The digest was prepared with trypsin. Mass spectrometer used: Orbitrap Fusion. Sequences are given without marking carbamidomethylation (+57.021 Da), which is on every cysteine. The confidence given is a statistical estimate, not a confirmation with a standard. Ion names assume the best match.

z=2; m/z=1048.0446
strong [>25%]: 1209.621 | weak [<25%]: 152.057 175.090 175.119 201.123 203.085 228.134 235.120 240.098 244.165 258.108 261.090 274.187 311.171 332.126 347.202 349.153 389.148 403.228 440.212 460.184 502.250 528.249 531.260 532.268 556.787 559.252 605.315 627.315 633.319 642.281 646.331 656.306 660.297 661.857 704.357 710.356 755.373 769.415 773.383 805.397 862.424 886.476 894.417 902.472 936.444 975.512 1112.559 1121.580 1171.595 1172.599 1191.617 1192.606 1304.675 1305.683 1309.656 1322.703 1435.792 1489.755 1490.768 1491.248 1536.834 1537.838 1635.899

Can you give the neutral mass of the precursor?
The calculation (m/z − 1.00728) × 2 returns 2094.075 Da.

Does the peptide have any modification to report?
No.

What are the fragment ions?
175.119  y(1) +R
274.187  y(2) +V
403.228  y(3) +E
532.268  y(4) +E
633.319  y(5) +T
704.357  y(6) +A
805.397  y(7) +T
862.424  y(8) +G
975.512  y(9) +L
1112.559  y(10) +H
556.787  y(10) 2+
1209.621  y(11) +P
605.315  y(11) 2+
1322.703  y(12) +L
661.857  y(12) 2+
1435.792  y(13) +L
1536.834  y(14) +T
1635.899  y(15) +V
203.085  b(2) +AM
332.126  b(3) +E
460.184  b(4) +Q
559.252  b(5) +V
660.297  b(6) +T
773.383  b(7) +L
886.476  b(8) +L
1191.617  y(11)-H2O
1192.606  y(11)-NH3
1304.675  y(12)-H2O
1305.683  y(12)-NH3
642.281  b(6)-H2O
755.373  b(7)-H2O
175.090  a(2)
531.260  a(5)
201.123  int. VT
228.134  int. QV
235.120  int. PH
240.098  int. EQ-H2O
258.108  int. EQ
261.090  int. ME
389.148  int. MEQ
1537.838  y(14) isotope

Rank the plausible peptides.
  AMEQVTLLPHLGTATEEVR: 99%

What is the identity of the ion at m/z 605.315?
The signal at m/z 605.315 is annotated y(11) 2+: the last 11 residues (PHLGTATEEVR), charge 2+.